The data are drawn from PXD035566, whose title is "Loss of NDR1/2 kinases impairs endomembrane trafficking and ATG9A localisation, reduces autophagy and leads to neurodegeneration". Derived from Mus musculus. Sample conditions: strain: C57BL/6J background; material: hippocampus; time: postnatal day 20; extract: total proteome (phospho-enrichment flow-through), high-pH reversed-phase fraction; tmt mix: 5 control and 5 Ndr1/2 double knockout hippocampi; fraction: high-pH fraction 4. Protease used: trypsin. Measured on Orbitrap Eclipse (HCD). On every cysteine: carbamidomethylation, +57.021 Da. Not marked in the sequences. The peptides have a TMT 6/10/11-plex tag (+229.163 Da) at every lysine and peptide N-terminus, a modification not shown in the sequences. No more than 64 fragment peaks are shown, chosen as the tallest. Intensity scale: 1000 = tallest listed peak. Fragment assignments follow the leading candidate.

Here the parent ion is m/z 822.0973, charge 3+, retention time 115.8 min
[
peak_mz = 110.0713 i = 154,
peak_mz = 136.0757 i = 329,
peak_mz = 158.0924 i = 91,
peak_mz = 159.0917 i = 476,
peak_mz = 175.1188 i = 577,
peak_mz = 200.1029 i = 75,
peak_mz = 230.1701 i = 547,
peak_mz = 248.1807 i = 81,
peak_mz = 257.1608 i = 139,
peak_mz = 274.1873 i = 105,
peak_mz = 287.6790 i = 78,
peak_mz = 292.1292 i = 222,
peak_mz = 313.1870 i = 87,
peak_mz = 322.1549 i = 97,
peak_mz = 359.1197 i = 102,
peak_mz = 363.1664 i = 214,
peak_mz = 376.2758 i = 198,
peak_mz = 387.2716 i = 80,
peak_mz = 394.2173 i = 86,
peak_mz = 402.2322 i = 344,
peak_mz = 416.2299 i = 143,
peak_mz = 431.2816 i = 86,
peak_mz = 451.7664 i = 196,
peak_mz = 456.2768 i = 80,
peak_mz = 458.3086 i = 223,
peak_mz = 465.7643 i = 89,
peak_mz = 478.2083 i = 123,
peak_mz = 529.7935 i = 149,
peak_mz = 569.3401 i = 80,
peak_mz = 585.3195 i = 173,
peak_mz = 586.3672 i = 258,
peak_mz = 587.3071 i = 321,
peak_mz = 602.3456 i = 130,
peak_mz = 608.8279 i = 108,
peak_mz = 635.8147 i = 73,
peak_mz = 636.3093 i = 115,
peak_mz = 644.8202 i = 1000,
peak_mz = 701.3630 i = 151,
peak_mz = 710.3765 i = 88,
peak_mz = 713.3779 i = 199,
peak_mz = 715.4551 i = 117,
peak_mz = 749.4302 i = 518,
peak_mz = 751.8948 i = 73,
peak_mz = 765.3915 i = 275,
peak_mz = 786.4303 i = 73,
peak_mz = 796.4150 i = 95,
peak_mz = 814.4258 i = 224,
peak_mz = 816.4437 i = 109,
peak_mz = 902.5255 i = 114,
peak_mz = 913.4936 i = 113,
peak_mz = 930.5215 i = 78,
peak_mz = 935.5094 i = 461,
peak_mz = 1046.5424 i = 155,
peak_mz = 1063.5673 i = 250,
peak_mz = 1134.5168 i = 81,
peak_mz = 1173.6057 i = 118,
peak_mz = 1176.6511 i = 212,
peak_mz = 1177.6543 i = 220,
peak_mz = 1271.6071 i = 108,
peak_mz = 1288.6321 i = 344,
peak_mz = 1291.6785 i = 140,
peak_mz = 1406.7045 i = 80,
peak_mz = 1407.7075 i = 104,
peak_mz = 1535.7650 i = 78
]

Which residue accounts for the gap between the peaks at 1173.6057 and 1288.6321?
The gap amounts to 115.0264; the matching residue is aspartate (D) at residue mass 115.0269.

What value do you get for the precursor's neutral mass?
The neutral mass is 2463.270 Da, from (m/z − 1.00728) × 3.

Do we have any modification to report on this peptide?
Nope.

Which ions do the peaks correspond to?
immonium Y: 136.0757
y1-NH3: 158.0924
immonium W: 159.0917
y1: 175.1188
internal-QA: 200.1029
cleaved tag: 230.1701
y2-NH3: 257.1608
y2: 274.1873
internal-YQ: 292.1292
internal-QAL: 313.1870
internal-QDD: 359.1197
internal-YQA: 363.1664
y3: 387.2716
b5^2: 416.2299
b2-NH3: 456.2768
y4: 458.3086
b6^2: 465.7643
internal-QWY: 478.2083
b7^2: 529.7935
y5-NH3: 569.3401
b3-NH3: 585.3195
y5: 586.3672
b8^2: 587.3071
b3: 602.3456
b9-H2O^2: 635.8147
b9-NH3^2: 636.3093
b9^2: 644.8202
b10^2: 701.3630
b4-NH3: 713.3779
y6: 749.4302
b11^2: 765.3915
b5-NH3: 814.4258
a6: 902.5255
b6-NH3: 913.4936
b6: 930.5215
y7: 935.5094
y8-NH3: 1046.5424
y8: 1063.5673
b8: 1173.6057
y9: 1176.6511
y9+i: 1177.6543
b9-NH3: 1271.6071
b9: 1288.6321
y10: 1291.6785
y11: 1406.7045
y11+i: 1407.7075

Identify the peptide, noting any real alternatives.
SREQTVQDDLQWYQALVR, 99%

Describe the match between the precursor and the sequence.
The calculated m/z comes out at 822.0976, for an error of -0.3 ppm.

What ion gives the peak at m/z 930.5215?
The peak at m/z 930.5215 belongs to b6, i.e. the first 6 residues (SREQTV), charge 1+.

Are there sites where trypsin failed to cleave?
Missed sites: 1, after R2.

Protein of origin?
Metabotropic glycine receptor (Gpr158, Q8C419), residues 145 to 162.